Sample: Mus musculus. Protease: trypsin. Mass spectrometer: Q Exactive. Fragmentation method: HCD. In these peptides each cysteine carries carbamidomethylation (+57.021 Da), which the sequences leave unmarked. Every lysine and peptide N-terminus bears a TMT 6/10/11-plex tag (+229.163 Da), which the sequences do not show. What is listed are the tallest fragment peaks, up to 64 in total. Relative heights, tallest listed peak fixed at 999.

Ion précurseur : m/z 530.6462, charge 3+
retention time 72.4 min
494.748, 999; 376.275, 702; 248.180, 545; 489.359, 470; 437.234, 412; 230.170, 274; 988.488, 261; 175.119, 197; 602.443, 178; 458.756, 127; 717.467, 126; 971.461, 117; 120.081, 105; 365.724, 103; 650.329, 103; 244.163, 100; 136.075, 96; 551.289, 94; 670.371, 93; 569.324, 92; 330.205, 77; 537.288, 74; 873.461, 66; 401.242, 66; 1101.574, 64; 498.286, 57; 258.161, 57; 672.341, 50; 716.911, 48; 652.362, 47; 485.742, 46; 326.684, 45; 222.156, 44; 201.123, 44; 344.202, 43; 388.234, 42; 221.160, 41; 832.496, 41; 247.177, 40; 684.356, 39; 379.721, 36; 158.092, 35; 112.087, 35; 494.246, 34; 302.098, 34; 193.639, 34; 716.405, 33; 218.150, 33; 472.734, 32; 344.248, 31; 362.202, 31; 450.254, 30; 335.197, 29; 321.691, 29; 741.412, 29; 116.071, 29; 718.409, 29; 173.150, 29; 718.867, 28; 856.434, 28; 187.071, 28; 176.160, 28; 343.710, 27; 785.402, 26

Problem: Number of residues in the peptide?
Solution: The peptide is 10 residues long.

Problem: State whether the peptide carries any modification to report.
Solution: Nope.

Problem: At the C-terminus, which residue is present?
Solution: K (lysine).

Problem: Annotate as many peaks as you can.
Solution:
112.09  immonium R-NH3
187.07  internal-AD
193.64  b1++
230.17  whole tag
258.16  b2++
302.10  internal-ADD
335.20  b4-H2O++
344.20  b4++
376.28  y1
379.72  b5++
437.23  b6++
485.74  b7-H2O++
489.36  y2
494.75  b7++
498.29  b2-NH3
551.29  b8++
569.32  b3-NH3
602.44  y3
670.37  b4-NH3
717.47  y4
741.41  b5-NH3
832.50  y5
856.43  b6-NH3
873.46  b6
971.46  b7-NH3
988.49  b7
1101.57  b8

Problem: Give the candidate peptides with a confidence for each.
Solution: REATADDLIK
How sure: 99%

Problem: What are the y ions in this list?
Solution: y1, y2, y3, y4 and y5.

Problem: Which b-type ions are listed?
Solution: b1, b2, b4, b5, b6, b7 and b8.

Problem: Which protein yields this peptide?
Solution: DNA damage-binding protein 1 (Ddb1, Q3U1J4), residues 1122 to 1131.